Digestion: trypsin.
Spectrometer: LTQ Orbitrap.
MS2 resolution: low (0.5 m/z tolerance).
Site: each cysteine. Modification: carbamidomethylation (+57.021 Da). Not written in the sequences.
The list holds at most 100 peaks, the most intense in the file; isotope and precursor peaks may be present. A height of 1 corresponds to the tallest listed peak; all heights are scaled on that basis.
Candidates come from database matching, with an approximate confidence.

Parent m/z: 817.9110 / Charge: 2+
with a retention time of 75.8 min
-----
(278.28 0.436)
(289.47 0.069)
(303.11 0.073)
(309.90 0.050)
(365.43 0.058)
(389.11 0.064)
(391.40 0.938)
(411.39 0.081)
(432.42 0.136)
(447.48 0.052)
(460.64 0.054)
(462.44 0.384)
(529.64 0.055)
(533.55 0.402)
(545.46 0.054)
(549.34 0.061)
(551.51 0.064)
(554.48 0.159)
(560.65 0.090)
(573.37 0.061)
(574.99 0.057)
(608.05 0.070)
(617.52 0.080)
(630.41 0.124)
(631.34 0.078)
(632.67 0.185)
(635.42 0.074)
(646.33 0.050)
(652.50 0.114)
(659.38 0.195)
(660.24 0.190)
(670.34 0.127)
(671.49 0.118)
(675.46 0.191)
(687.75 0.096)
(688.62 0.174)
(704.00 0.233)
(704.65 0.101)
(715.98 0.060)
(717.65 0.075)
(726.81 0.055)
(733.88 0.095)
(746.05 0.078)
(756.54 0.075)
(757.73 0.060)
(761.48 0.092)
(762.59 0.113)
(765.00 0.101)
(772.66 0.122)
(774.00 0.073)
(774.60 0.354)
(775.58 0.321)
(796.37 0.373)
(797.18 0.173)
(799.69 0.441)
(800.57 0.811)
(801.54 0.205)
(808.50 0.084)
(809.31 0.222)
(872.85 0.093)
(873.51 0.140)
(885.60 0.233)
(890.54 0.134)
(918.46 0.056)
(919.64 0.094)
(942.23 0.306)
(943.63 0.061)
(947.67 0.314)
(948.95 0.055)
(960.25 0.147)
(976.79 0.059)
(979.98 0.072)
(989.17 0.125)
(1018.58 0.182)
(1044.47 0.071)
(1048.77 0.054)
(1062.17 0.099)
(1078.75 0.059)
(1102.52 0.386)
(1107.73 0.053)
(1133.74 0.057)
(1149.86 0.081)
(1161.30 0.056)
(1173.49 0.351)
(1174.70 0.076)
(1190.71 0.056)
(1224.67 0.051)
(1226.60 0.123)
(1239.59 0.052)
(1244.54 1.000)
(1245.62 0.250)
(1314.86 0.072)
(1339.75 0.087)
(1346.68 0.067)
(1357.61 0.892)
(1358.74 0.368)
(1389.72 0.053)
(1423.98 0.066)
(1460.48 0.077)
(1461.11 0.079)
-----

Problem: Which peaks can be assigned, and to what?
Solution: y2 = 278.28 | y3 = 391.40 | y4 = 462.44 | y5 = 533.55 | y6 = 646.33 | y7 = 775.58 | y8 = 890.54 | y9 = 947.67 | y10 = 1018.58 | y11 = 1149.86 | y13 2+ = 704.00 | b5 = 617.52 | b6 = 688.62 | b10 = 1102.52 | b11 = 1173.49 | b12 = 1244.54 | b13 = 1357.61 | y8-NH3 = 873.51 | y13-NH3 = 1389.72 | b6-H2O = 670.34 | b12-H2O = 1226.60 | b13-H2O = 1339.75 | p-H2O 2+ = 809.31 | b12 isotope = 1245.62 | b13 isotope = 1358.74

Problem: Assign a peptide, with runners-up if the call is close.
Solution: DLQEMAGDEIAALPR(+6) [0.99]

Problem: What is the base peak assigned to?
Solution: m/z 1244.54, ion b12, the first 12 residues (DLQEMAGDEIAA), charge 1+.

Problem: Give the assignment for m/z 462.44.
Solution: At m/z 462.44: y4, corresponding to the last 4 residues (ALPR), charge 1+.

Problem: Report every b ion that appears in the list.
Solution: b5, b6, b10, b11, b12 and b13.